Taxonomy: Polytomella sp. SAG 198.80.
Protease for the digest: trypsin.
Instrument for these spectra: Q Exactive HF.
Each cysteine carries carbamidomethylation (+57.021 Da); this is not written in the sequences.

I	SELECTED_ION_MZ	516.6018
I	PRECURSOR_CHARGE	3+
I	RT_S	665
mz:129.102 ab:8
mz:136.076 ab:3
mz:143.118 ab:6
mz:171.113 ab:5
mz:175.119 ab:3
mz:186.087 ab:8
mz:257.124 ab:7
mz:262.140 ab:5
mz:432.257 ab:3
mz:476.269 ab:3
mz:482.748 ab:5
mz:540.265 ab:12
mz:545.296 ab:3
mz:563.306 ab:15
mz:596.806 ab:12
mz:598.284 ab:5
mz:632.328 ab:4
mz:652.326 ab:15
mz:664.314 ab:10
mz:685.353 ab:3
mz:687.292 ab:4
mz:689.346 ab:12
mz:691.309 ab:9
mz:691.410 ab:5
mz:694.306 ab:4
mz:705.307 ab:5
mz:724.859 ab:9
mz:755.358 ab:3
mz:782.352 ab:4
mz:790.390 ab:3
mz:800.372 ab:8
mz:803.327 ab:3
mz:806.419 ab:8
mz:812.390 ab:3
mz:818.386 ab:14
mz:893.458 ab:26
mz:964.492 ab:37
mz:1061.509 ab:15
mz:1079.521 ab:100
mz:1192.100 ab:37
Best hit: VAGQIDASDKSTIDK
Probability correct: 0.99
Modifications: none
Monoisotopic mass: 1546.7839 Da
Error: -0.2 ppm
Order taken from the database: G3-Q4, D9-K10, T12-I13, D14-K15
Assigned peaks:
y1-H2O	129.102
a2	143.118
b2	171.113
int. GQ	186.087
int. AGQ	257.124
y2	262.140
y4	476.269
y9++	482.748
y10++	540.265
y5-H2O	545.296
y5	563.306
y11++	596.806
y12-NH3++	652.326
y13++	689.346
y14++	724.859
y7	806.419
y8	893.458
y9	964.492
y10-H2O	1061.509
y10	1079.521